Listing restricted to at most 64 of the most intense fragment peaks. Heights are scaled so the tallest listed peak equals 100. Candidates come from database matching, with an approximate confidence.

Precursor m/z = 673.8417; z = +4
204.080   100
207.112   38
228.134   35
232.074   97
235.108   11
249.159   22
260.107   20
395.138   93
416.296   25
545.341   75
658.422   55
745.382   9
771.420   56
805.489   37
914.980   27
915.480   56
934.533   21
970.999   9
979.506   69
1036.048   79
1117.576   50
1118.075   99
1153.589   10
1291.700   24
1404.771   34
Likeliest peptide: GAVC[+57.0215]AYLETWHLDIEEFIELRK
Assignment confidence: 50%
Could also be: GAVC[+57.0215]AYLETWHLDIEEFLELRK - 50%
Peak identities under the best match:
204.080   100 [C[+57.0215]A-28 internal]
207.112   38 [AY-28 internal]
228.134   35 [b3]
232.074   97 [C[+57.0215]A internal]
235.108   11 [AY internal]
249.159   22 [?]
260.107   20 [VC[+57.0215] internal]
395.138   93 [C[+57.0215]AY internal]
416.296   25 [y3]
545.341   75 [y4]
658.422   55 [y5]
745.382   9 [y17^3]
771.420   56 [y12^2]
805.489   37 [y6]
914.980   27 [y14^2]
915.480   56 [y14^2 isotope]
934.533   21 [y7]
970.999   9 [y15-17^2]
979.506   69 [y15^2]
1036.048   79 [y16^2]
1117.576   50 [y17^2]
1118.075   99 [y17^2 isotope]
1153.589   10 [?]
1291.700   24 [y10]
1404.771   34 [y11]

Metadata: The specimen is from Pseudomonas putida KT2440. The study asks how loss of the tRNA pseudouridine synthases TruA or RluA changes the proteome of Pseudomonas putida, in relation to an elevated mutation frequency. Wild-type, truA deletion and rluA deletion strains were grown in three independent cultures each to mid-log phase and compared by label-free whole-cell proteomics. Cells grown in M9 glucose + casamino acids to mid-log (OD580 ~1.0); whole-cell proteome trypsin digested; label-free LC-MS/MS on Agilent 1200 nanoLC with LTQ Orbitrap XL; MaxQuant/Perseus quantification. Conditions of this sample: strain: PaW85 (KT2440 isogenic); material: whole cells; genotype: truA deletion; medium: M9 glucose + casamino acids; time: mid-log phase. Enzyme: trypsin. Instrument of acquisition: LTQ Orbitrap XL.